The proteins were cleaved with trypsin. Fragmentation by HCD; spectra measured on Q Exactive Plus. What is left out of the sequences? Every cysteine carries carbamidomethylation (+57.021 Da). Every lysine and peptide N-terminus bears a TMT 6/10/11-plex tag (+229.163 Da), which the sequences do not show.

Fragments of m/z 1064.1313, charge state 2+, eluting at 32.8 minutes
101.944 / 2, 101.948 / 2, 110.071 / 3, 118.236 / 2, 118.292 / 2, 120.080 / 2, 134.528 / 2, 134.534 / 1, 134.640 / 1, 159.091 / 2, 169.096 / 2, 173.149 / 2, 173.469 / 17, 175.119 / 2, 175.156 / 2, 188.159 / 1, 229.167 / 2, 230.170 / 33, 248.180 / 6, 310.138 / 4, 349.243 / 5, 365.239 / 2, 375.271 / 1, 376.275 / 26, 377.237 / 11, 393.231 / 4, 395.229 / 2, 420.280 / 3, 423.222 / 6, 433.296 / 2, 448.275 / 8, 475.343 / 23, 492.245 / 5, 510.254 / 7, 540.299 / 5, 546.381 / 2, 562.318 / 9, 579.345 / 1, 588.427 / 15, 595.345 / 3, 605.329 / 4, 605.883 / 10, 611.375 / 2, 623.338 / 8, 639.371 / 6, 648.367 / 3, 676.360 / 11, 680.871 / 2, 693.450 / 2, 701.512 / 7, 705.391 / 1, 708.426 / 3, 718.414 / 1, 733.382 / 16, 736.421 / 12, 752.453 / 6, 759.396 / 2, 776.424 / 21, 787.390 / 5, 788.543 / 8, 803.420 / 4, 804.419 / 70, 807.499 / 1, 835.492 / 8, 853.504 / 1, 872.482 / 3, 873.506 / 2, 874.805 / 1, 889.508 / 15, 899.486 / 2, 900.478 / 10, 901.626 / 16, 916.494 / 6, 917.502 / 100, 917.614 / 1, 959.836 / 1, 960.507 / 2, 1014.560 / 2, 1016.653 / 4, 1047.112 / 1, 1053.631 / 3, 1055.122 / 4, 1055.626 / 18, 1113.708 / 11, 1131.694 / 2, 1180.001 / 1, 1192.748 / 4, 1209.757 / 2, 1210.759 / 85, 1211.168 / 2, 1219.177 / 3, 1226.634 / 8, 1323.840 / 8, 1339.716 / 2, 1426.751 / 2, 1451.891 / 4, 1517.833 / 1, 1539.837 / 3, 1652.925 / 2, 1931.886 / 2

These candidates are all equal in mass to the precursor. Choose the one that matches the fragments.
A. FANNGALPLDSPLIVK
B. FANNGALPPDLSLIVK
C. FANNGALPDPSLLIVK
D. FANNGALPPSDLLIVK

The answer is B. Series b and y, matched ions: 20 for A, 25 for B, 22 for C and 21 for D.

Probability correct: 0.99
Assigned peaks:
mz,ion
917.502,b7
1210.759,y9
804.419,b6
230.170,whole tag
376.275,y1
475.343,y2
776.424,a6
1055.626,prec-NH3++
733.382,b5
901.626,y6
588.427,y3
889.508,a7
676.360,b4
1113.708,y8
377.237,b1
900.478,b7-NH3
605.883,y9++
562.318,b3
788.543,y5
1323.840,y10
448.275,b2
1226.634,b10
623.338,int(PPDLSL)
510.254,int(PPDLS)
701.512,y4
423.222,int(LPPD)
639.371,int(PDLSLI)
349.243,a1
787.390,b6-NH3
1016.653,y7
1192.748,y9-H2O
1055.122,prec-H2O++
310.138,int(PPD)
1451.891,y12
420.280,a2
1539.837,b13
648.367,a4
120.080,immonium F
899.486,b7-H2O
1426.751,b12
1014.560,b8
1652.925,b14
1339.716,b11
705.391,a5